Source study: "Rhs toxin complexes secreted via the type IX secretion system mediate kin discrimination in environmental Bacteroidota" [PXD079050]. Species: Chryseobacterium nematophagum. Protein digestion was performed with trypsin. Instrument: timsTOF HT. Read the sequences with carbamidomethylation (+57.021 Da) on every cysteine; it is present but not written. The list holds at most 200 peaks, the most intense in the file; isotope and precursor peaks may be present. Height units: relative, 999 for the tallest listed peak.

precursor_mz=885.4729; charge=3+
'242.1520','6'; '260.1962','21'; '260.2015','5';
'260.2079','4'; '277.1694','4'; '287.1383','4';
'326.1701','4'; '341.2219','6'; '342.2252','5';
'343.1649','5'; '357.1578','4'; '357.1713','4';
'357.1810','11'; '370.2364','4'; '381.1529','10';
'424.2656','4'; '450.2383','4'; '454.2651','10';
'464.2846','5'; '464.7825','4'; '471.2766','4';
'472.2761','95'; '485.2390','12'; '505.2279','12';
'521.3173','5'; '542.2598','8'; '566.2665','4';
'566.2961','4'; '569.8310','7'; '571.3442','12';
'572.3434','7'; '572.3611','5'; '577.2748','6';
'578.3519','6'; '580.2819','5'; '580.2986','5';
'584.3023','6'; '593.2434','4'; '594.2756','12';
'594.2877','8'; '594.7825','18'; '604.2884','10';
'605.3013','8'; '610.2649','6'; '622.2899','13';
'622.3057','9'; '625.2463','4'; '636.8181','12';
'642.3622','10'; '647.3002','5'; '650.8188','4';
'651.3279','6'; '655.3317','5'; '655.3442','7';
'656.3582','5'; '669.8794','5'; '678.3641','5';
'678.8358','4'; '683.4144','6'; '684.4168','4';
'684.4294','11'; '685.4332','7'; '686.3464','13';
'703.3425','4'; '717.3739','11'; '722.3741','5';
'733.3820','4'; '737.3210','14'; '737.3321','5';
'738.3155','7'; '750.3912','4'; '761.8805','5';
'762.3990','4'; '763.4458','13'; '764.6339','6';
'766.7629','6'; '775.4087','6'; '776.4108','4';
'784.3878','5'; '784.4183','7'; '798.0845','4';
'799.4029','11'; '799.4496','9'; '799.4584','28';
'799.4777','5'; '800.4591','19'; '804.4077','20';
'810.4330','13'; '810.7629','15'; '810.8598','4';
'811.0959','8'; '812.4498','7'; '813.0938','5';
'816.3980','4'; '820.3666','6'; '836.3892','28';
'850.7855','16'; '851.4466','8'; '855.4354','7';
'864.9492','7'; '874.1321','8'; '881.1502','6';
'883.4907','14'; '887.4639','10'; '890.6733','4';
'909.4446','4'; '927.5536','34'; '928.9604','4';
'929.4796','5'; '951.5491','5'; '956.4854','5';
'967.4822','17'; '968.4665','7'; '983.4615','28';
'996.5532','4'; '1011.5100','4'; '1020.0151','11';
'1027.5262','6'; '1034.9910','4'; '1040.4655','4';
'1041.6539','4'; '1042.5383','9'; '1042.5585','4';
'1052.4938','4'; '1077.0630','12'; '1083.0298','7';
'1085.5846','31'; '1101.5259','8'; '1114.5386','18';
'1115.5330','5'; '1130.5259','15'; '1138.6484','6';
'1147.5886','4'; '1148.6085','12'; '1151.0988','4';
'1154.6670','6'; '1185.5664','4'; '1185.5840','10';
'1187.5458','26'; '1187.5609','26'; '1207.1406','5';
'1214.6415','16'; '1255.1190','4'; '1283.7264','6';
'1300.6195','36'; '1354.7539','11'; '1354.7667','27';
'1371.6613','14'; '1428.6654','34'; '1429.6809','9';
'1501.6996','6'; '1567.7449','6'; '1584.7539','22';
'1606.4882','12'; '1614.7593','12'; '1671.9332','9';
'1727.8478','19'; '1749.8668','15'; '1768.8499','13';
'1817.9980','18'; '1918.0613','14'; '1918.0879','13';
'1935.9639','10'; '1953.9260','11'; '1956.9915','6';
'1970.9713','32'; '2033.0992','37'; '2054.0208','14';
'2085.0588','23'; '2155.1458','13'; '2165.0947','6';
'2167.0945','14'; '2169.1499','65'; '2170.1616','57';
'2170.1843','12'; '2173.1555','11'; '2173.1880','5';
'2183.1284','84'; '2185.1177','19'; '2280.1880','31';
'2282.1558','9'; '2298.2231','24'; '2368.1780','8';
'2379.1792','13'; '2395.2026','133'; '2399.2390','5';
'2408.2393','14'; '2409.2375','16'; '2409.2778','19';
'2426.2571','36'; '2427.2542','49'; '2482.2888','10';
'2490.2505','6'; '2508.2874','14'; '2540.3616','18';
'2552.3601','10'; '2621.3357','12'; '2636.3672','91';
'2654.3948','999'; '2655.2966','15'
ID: NIEQHDVFFGIAENLKDLVPDIK
Conf.: near certain
PTMs: none
Monoisotopic mass: 2653.3752 Da
Mass error: +8.2 ppm
Intensity explained: 59%
Fragment assignments: 2654.3948 (precursor), 2395.2026 (b21), 472.2761 (y4), 2183.1284 (b19), 2033.0992 (y18), 1300.6195 (b11), 927.5536 (y8), 1970.9713 (b17), 1085.5846 (y19²⁺), 2280.1880 (b20), 836.3892 (b7), 983.4615 (b8), 799.4584 (y7), 1187.5458 (b10), 2298.2231 (y20), 260.1962 (y2), 800.4591 (y7 iso1), 1727.8478 (b15), 2409.2778 (y21-H2O), 2540.3616 (y22), 1130.5259 (b9), 1371.6613 (b12), 2508.2874 (b22), 1918.0613 (y17), 737.3210 (b6), 686.3464 (b12²⁺), 622.2899 (b5), 485.2390 (b4), 1614.7593 (b14), 571.3442 (y5), 2170.1843 (y19), 1077.0630 (y19-NH3²⁺), 594.2756 (b10²⁺), 684.4294 (y6), 1953.9260 (b17-NH3), 357.1810 (b3), 1354.7539 (y12), 381.1529 (int QHD), 642.3622 (y11²⁺), 604.2884 (b5-H2O), 454.2651 (y4-H2O), 1042.5383 (b18²⁺), 1671.9332 (y15), 685.4332 (y6 iso1), 572.3434 (y5 iso1), 855.4354 (b15-H2O²⁺), 1283.7264 (y11), 1154.6670 (y10), 2490.2505 (b22-H2O), 2165.0947 (b19-H2O), 464.2846 (y8²⁺), 326.1701 (int PDI), 277.1694 (y5-H2O²⁺), 464.7825 (y8²⁺ iso1), 650.8188 (b11²⁺)
Probably co-isolated: ALGVGADAFYSLVDNEK, 2+, precursor 884.95. Ions: 242.1520 (b3), 341.2219 (b4), 505.2279 (y4), 584.3023 (b7), 655.3442 (b8), 804.4077 (y7), 967.4822 (y8), 1114.5386 (y9), 1185.5840 (y10), 1428.6654 (y13), 1584.7539 (y15)